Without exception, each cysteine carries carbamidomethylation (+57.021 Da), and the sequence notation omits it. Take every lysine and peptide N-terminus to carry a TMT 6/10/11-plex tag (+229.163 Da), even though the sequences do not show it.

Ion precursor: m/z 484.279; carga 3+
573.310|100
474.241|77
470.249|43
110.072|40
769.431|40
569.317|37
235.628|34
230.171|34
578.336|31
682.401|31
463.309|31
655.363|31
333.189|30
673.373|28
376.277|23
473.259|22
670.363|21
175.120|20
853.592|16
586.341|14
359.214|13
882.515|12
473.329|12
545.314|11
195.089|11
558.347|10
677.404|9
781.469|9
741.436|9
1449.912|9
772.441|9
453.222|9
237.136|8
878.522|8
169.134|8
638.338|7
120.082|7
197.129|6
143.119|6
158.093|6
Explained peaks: imm(H) 110.072, y1-17 158.093, VP-28 internal 169.134, y1 175.120, HG internal 195.089, VP internal 197.129, whole tag 230.171, y4^2+ 235.628, VH internal 237.136, y3 333.189, b1 359.214, y4-17 453.222, y4 470.249, b2 474.241, a3 545.314, y5 569.317, b3 573.310, b4 670.363, y6 682.401, a5 741.436, b5 769.431, y7 781.469, y8 878.522, b6 882.515
Match: EDVPVLVHGTR - firm
Chemical formula: C61[13C]4H108N17[15N]O19
Backbone bonds with an ion: 9 of 10
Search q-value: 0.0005

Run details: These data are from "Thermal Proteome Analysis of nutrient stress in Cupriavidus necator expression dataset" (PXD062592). Material from Cupriavidus necator H16 was analysed. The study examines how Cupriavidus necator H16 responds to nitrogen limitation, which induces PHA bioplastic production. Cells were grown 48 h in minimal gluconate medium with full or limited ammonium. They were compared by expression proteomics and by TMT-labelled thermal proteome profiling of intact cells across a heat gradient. The sample: strain: H16; material: cells. Proteins were digested with trypsin. Mass spectrometer used: Q Exactive. Where isotope peaks gave a fragment's charge, it was converted to its singly charged m/z.